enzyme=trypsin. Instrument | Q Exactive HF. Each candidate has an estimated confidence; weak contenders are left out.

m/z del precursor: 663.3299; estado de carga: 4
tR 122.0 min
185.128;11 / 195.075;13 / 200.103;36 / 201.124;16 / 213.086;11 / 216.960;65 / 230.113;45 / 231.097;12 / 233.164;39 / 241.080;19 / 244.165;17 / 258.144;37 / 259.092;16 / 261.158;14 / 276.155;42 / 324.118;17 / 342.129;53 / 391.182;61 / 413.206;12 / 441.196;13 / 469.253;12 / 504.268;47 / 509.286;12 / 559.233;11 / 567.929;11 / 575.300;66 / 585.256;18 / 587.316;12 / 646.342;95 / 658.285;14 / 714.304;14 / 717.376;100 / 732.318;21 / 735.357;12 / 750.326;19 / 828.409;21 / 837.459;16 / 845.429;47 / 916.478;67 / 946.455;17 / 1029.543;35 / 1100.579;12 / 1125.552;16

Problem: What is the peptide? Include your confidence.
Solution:
* EETVGSFITVTQEEALAQAAAIDEK - 0.99

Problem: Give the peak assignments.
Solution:
int AL 185.128
int AQ 200.103
int TV 201.124
int TQ 230.113
a2 231.097
int FI-CO 233.164
b2-H2O 241.080
y2-H2O 258.144
b2 259.092
int FI 261.158
y2 276.155
b3-H2O 342.129
y3 391.182
b4-H2O 441.196
y4 504.268
y5 575.300
b6-H2O 585.256
y6 646.342
y7 717.376
b7-H2O 732.318
y14-NH3²⁺ 735.357
b7 750.326
y8-NH3 828.409
y8 845.429
y9 916.478
b9-H2O 946.455
y10 1029.543
y11 1100.579

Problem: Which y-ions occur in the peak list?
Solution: y2, y3, y4, y5, y6, y7, y8, y9, y10 and y11.

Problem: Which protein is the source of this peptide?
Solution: Glutamyl-tRNA(Gln) amidotransferase subunit A (gatA, Q8DSG5), residues 37 to 61.

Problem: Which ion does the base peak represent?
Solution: m/z 717.376 represents y7, namely the last 7 residues (AAAIDEK), charge 1+.

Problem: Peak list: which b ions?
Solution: b2 and b7.